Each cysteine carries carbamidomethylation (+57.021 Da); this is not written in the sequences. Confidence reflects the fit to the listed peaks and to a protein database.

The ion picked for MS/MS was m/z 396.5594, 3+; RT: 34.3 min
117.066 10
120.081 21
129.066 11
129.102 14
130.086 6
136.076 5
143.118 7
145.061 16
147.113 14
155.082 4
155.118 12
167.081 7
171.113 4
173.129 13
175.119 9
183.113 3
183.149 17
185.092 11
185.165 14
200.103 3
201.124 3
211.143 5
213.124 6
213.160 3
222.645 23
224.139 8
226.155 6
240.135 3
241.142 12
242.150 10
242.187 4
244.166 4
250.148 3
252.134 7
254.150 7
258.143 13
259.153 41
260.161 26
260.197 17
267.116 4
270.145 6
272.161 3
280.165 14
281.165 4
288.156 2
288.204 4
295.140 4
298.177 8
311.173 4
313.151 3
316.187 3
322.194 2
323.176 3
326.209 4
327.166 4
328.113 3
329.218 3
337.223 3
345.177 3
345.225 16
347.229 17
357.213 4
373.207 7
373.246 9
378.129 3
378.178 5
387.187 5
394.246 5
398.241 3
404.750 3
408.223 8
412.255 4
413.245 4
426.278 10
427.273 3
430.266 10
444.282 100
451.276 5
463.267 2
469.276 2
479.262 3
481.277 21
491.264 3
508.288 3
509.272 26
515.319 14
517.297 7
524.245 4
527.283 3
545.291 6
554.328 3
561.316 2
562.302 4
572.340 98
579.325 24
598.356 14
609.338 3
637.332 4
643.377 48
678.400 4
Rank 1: SGLSSLAGAPSLK
Conf.: 99%
Mods: none
Molecular formula: C51H90N14O18
Calculated monoisotopic mass: 1186.6558 Da
Error: +0.5 ppm
Backbone bonds with an ion: 10 of 12
Source protein: Centrosomal protein 43 (CEP43, O95684)
Organism: Homo sapiens
Explained peaks:
mz,ion
444.282,y4
572.340,y6
643.377,y7
222.645,y4++
260.197,y2
347.229,y3
145.061,b2
515.319,y5
147.113,y1
129.102,y1-H2O
280.165,internal PSL-H2O
173.129,internal LS-CO
258.143,b3
129.066,internal AG
185.092,internal PS
242.150,internal LAG
117.066,a2
298.177,internal PSL
167.081,internal PS-H2O
143.118,internal GL-CO
254.150,internal SLA-H2O
517.297,a6
270.145,internal LSS-H2O
545.291,b6
130.086,y1-NH3
171.113,internal GL
327.166,b4-H2O
413.245,y9-H2O++
242.187,y2-H2O
183.113,internal LS-H2O
345.177,b4
527.283,b6-H2O
313.151,internal GAPS
200.103,internal AGA
201.124,internal LS
329.218,y3-H2O
554.328,y6-H2O
240.135,b3-H2O
272.161,internal SLA
322.194,y7++
288.156,internal LSS

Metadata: This one is from Homo sapiens. The peptides result from digestion with trypsin. Precursors were fragmented using HCD.